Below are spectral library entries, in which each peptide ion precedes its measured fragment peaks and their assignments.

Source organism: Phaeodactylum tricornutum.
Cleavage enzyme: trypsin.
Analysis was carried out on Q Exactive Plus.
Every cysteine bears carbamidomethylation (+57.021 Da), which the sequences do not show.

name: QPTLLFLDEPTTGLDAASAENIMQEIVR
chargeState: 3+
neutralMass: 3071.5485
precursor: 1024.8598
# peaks
1546.753 | 31 [y14]; 1360.688 | 54 [y12]; 1297.244 | 10; 1289.644 | 100 [y11]; 1255.640 | 11 [b11]
1241.618 | 12; 1203.602 | 18; 1202.617 | 75 [y10]; 1131.574 | 86 [y9]; 1082.510 | 9
1057.560 | 71 [b9]; 1039.542 | 32 [b9-H2O]; 1008.509 | 17 [y19^2+]; 1007.523 | 14; 1002.537 | 62 [y8]
944.452 | 12; 928.520 | 10 [b8]; 910.496 | 14 [b8-H2O]; 888.495 | 33 [y7]; 871.419 | 9
862.452 | 8; 813.483 | 13 [b7]; 796.468 | 11 [b7-NH3]; 787.395 | 9; 775.408 | 76 [y6]
727.359 | 9; 714.318 | 10; 700.407 | 14 [b6]; 698.357 | 37; 689.350 | 18
683.371 | 34 [b6-NH3]; 675.606 | 8; 660.838 | 38; 656.322 | 14; 644.369 | 31 [y5]
615.305 | 9; 585.284 | 37 [PTTGLD internal]; 536.307 | 57 [b5-NH3]; 516.311 | 33 [y4]; 442.267 | 11
423.222 | 52 [b4-NH3]; 395.225 | 30; 389.145 | 10 [MQE internal]; 387.270 | 14 [y3]; 387.188 | 13 [TGLD internal]
383.191 | 9; 359.061 | 8; 357.177 | 14 [ENI internal]; 327.126 | 8; 315.126 | 9 [AEN internal]
310.138 | 13 [b3-NH3]; 309.025 | 8; 294.145 | 8; 286.137 | 14 [GLD internal]; 282.143 | 12
274.186 | 12 [y2]; 272.161 | 12 [TGL internal]; 264.133 | 9; 242.149 | 11; 242.113 | 10
233.126 | 9; 228.133 | 11 [NI internal]; 212.103 | 12; 211.144 | 13
END
How sure: secure